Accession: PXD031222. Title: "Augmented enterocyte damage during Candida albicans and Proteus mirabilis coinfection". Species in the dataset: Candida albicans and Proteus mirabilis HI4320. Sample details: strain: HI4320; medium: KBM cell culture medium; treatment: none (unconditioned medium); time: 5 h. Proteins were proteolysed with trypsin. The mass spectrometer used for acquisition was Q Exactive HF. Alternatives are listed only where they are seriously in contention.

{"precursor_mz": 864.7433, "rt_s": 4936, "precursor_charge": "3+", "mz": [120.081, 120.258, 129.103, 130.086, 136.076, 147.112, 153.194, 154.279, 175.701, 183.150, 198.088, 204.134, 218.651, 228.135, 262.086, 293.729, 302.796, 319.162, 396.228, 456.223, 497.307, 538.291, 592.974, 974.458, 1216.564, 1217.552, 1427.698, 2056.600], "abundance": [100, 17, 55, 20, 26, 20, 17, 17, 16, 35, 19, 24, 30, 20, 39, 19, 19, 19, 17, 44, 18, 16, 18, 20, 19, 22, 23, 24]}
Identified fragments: [(120.081, "immonium F"), (129.103, "y1-H2O"), (130.086, "y1-NH3"), (136.076, "immonium Y"), (147.112, "y1"), (198.088, "b2-CH4SO"), (204.134, "y2"), (228.135, "int. VQ"), (262.086, "b2"), (319.162, "y3"), (456.223, "y4"), (974.458, "y9"), (1216.564, "y12")]
Possible sequences:
  M(+15.99)NTTEVQAFQPINAGAQGYVHDGK, 0.90
Calculated mass: 2591.2075 Da
Precursor mass error: +0.2 ppm
Protein match: asparaginase (ansB, B4EVA1)
Neutral mass: 2591.208 Da
Order not fixed by the main ion series: M1-N2, T3-I12, N13-G15, A16-V20